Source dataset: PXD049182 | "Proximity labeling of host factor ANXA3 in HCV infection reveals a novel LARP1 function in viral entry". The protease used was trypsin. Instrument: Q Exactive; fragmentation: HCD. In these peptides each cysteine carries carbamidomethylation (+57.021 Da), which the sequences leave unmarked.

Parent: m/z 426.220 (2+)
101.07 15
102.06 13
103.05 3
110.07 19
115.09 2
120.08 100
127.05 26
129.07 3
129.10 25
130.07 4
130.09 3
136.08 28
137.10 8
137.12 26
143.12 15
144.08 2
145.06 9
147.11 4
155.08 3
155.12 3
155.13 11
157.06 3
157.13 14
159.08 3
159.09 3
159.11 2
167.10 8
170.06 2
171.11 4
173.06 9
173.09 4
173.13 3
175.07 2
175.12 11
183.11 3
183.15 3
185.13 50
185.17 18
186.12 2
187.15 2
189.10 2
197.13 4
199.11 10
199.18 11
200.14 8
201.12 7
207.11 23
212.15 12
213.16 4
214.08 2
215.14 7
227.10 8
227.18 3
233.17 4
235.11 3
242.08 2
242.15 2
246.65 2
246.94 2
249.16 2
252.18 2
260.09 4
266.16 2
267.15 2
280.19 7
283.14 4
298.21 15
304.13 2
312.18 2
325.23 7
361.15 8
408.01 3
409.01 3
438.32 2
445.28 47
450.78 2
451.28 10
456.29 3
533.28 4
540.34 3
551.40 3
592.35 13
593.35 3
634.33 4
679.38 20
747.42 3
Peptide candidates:
- GDSFFIR(+10): 0.98
Monoisotopic mass: 850.4213 Da
Explained intensity: 35%
Cleavages seen: 5 of 6
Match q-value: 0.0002
Peak labels:
185.13 → y_1+ +R(+10)
298.21 → y_2+ +I
445.28 → y_3+ +F
592.35 → y_4+ +F
679.38 → y_5+ +S
173.06 → b_2+ +GD
260.09 → b_3+ +S
242.08 → b_3-H2O+
145.06 → a_2+
120.08 → imm F